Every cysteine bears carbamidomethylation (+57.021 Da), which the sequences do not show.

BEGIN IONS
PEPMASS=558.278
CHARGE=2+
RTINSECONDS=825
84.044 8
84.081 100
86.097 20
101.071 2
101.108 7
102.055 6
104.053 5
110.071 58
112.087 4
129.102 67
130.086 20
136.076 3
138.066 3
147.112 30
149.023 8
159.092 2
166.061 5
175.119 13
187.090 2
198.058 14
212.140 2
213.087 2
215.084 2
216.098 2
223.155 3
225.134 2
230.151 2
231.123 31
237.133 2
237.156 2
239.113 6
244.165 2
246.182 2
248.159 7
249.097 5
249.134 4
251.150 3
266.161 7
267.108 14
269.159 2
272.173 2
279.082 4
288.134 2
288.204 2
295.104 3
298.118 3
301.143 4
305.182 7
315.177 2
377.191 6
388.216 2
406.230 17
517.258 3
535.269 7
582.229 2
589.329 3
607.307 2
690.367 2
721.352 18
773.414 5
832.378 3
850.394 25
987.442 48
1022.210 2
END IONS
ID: KHEWETGTK [near certain, 99%]
Mods: none | Chemical formula: C49H74N14O16 | Theoretical neutral mass: 1114.5407 Da | Cleavages seen: 8 of 8 | Source protein: Spectrin beta chain (A0A3Q0KNV9) | Neutral mass: 1114.541 Da | Order taken from the database: none
Labelled peaks: 84.081 (imm K-17); 129.102 (y1-18); 110.071 (imm H); 987.442 (y8); 147.112 (y1); 850.394 (y7); 130.086 (y1-17); 721.352 (y6); 406.230 (y4); 267.108 (HE internal); 84.044 (imm E-18); 266.161 (b2); 305.182 (y3); 535.269 (y5); 248.159 (y2); 101.108 (a1); 102.055 (imm E); 239.113 (HE-28 internal); 377.191 (b3-18); 249.097 (HE-18 internal); 249.134 (b2-17); 832.378 (y7-18); 517.258 (y5-18); 388.216 (y4-18); 230.151 (y2-18); 582.229 (HEWE internal); 159.092 (imm W)

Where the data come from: Sample species: Schistosoma mansoni. Conditions of this sample: material: male posterior third (back end); time: adult, 45 days after mouse infection; sex: male. Peptides were generated by digestion with trypsin.